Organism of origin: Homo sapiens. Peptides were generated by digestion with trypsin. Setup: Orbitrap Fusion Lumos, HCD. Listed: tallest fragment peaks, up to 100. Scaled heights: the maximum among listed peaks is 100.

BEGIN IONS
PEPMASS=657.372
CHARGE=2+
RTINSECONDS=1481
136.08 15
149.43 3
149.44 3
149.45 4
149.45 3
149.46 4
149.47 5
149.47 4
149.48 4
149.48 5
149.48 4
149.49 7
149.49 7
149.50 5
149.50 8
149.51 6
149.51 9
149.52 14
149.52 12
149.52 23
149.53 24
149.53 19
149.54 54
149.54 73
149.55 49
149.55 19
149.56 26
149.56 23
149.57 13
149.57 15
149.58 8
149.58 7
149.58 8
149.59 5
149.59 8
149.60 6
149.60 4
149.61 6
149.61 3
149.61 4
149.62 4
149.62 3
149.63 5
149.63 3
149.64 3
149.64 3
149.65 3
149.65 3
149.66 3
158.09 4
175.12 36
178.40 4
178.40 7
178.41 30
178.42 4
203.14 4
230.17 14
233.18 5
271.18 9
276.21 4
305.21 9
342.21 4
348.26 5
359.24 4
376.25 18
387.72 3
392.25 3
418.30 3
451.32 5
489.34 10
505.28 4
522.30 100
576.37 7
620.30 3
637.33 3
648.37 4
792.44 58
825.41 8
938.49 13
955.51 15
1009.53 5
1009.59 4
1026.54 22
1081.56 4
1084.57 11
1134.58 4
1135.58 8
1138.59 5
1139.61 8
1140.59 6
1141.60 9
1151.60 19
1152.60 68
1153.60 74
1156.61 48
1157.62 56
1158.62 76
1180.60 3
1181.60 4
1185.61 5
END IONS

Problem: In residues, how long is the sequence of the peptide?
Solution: It contains 9 residues.

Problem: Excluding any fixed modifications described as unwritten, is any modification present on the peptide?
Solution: Yes. What should be reported: a TMTpro tag on the N-terminus.

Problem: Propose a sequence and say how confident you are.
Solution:
* (+304.21)-ALSTDYALR (high)

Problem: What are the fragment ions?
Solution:
- y1, 175.12
- y3, 359.24
- y4, 522.30
- y5, 637.33
- y7, 825.41
- y8, 938.49
- b1, 376.25
- b2, 489.34
- b3, 576.37
- b5, 792.44
- b6, 955.51
- b7, 1026.54
- y1-NH3, 158.09
- y2-NH3, 271.18
- y3-NH3, 342.21
- y4-NH3, 505.28
- y5-NH3, 620.30
- a1, 348.26
- precursor-H2O^2, 648.37
- imm Y, 136.08
- cleaved tag, 305.21